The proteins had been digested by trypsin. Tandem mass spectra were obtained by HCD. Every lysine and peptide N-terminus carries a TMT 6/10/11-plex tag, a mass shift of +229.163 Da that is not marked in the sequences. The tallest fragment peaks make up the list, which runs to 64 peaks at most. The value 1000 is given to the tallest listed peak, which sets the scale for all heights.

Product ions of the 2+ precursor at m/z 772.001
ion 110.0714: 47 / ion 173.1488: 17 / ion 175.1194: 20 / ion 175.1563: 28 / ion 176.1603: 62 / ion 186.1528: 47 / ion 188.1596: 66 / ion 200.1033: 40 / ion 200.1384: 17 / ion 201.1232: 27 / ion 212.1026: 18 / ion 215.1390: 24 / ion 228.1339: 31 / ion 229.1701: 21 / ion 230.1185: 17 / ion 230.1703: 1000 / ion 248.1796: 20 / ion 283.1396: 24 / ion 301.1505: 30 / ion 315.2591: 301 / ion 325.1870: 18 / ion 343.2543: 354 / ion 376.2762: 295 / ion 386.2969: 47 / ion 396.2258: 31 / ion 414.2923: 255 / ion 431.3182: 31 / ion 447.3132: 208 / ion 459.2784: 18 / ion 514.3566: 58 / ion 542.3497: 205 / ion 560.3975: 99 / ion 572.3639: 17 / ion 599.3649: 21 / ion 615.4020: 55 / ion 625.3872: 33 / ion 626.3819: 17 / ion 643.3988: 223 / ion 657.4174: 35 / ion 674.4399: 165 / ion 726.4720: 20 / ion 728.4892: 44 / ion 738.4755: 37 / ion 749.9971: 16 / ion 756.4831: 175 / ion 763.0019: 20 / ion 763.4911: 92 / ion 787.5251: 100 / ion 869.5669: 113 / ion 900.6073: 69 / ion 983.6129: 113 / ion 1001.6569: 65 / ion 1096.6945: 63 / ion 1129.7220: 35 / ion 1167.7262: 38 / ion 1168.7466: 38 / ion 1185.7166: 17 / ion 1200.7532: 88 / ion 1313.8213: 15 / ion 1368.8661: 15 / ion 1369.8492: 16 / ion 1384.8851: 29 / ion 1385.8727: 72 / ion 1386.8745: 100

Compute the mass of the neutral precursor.
1541.987 Da, where the mass equals 2 times (m/z − 1.00728).

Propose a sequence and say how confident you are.
#1 IAQTLLNLAK 0.90

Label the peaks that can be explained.
200.1033: int(AQ), 200.1384: int(LN-CO), 215.1390: int(TL), 228.1339: int(LN), 230.1703: cleaved tag, 283.1396: int(AQT-H2O), 301.1505: int(AQT), 315.2591: a1, 343.2543: b1, 376.2762: y1, 386.2969: a2, 414.2923: b2, 447.3132: y2, 514.3566: a3, 542.3497: b3, 560.3975: y3, 615.4020: a4, 625.3872: b4-H2O, 643.3988: b4, 657.4174: y4-NH3, 674.4399: y4, 728.4892: a5, 738.4755: b5-H2O, 756.4831: b5, 763.0019: prec-H2O++, 763.4911: prec-NH3++, 787.5251: y5, 869.5669: b6, 900.6073: y6, 983.6129: b7, 1001.6569: y7, 1096.6945: b8, 1129.7220: y8, 1167.7262: b9, 1200.7532: y9